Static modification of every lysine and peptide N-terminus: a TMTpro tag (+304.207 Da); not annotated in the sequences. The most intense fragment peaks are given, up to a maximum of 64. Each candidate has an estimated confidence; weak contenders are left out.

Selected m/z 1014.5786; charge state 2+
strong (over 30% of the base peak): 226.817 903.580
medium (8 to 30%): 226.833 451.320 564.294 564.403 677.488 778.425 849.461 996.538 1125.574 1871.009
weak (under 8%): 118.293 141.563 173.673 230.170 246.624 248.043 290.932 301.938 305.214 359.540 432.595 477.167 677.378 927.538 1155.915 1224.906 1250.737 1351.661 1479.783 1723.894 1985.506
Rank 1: SGDLTAFEPELLK
Confidence: 99%
Molecular formula: C80[13C]14H152N16[15N]4O28 | Calculated monoisotopic mass: 2027.1436 Da | Mass error: -0.5 ppm | Explained intensity: 48% | Bond coverage: 9 of 12 | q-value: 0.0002 | Order taken from the database: S1-D3, P9-E10
Fragment matches:
  903.580 y5
  1125.574 b8
  451.320 y1
  564.294 b3
  849.461 b6
  778.425 b5
  564.403 y2
  677.488 y3
  996.538 b7
  677.378 b4
  1250.737 y8
  1351.661 b10
  305.214 cleaved tag

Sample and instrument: Enzyme: trypsin. Instrument for these spectra: Orbitrap Fusion Lumos.